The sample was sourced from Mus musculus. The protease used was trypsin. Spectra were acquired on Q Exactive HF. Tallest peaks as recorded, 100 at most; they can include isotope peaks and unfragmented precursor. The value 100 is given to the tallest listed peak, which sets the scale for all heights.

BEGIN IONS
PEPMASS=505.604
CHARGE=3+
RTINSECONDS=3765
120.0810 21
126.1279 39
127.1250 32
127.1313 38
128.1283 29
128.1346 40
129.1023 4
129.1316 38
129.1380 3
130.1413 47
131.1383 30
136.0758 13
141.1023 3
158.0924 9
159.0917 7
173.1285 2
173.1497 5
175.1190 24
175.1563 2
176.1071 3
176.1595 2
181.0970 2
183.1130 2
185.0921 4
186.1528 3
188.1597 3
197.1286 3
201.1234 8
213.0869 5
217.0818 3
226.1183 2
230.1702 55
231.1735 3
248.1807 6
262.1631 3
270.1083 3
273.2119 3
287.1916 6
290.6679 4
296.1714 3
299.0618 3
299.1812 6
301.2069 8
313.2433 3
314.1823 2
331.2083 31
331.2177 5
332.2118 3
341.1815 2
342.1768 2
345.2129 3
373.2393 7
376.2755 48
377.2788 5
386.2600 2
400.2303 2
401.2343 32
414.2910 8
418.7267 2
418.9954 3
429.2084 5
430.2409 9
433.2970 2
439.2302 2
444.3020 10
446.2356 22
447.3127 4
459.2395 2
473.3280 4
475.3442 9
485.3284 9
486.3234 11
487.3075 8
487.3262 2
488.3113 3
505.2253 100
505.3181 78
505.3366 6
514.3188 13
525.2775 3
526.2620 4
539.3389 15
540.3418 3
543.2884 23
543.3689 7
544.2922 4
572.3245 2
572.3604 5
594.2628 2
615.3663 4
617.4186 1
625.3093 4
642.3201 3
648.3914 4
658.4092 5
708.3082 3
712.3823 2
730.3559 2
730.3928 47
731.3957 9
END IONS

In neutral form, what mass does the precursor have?
By the relation M = (m/z − 1.00728) × 3, M is 1513.790 Da.

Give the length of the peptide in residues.
It has 12 residues.

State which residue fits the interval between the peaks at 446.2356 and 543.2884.
Spacing 97.0528 -> proline (P), residue mass 97.0528.

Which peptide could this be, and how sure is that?
(tmt)-GNLTDLEPN(deam)GVR (high, 99%)

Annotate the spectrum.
[(126.1279, "reporter ion"), (127.1250, "reporter ion"), (127.1313, "reporter ion"), (128.1283, "reporter ion"), (128.1346, "reporter ion"), (129.1316, "reporter ion"), (129.1380, "reporter ion"), (130.1413, "reporter ion"), (131.1383, "reporter ion"), (158.0924, "y1-17"), (175.1190, "y1"), (230.1702, "intact tag"), (231.1735, "intact tag+i"), (270.1083, "int(PN(deam)G)"), (287.1916, "b1"), (314.1823, "y3-17"), (331.2083, "y3"), (332.2118, "y3+i"), (373.2393, "a2"), (401.2343, "b2"), (429.2084, "y4-17"), (446.2356, "y4"), (486.3234, "a3"), (487.3262, "a3+i"), (514.3188, "b3"), (526.2620, "y5-17"), (543.2884, "y5"), (544.2922, "y5+i"), (615.3663, "b4"), (712.3823, "b5-18"), (730.3928, "b5"), (731.3957, "b5+i")]

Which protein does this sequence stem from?
4-hydroxyphenylpyruvate dioxygenase (Hpd, P49429), residues 379 to 390.

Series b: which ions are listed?
b1, b2, b3, b4 and b5.

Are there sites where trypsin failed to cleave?
None.

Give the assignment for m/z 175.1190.
The ion at m/z 175.1190 is y1, corresponding to the last residue (R), charge 1+.